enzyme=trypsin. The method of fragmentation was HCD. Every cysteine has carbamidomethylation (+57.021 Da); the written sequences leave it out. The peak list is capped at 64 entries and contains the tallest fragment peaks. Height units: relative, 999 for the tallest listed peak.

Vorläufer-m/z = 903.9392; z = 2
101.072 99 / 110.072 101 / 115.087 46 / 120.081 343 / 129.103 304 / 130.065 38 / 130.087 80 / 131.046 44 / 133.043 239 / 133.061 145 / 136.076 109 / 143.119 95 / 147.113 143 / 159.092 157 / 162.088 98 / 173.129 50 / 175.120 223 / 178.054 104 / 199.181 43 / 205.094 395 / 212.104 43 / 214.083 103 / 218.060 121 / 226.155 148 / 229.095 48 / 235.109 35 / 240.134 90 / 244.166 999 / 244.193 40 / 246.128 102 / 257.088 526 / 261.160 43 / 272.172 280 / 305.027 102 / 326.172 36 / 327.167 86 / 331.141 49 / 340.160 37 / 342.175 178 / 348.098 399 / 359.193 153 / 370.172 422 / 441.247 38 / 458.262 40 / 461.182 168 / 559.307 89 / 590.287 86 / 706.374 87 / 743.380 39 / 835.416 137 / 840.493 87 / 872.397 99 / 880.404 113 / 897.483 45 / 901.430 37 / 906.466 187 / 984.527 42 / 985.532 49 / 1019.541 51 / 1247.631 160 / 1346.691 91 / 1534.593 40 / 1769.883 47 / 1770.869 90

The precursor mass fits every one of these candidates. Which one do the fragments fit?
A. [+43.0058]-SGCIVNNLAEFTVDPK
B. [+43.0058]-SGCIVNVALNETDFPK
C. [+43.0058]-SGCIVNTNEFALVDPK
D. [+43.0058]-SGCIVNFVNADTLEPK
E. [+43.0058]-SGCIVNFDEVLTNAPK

Chosen: A ([+43.0058]-SGCIVNNLAEFTVDPK). Matching b and y ions: 15 for A, 7 for B, 9 for C, 7 for D and 7 for E.

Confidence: 0.99
Ion assignments: imm(F) 120.081 | y_1-H2O 129.103 | y_1-NH3 130.087 | b_1 131.046 | imm(C(cam)) 133.043 | y_1 147.113 | y_2-H2O 226.155 | y_2 244.166 | internal GCI 331.141 | internal NNL 342.175 | b_3 348.098 | y_3 359.193 | internal IVNN 441.247 | y_4 458.262 | b_4 461.182 | y_5 559.307 | y_6 706.374 | y_7 835.416 | b_8 901.430 | y_8 906.466 | y_9 1019.541 | y_11 1247.631 | y_12 1346.691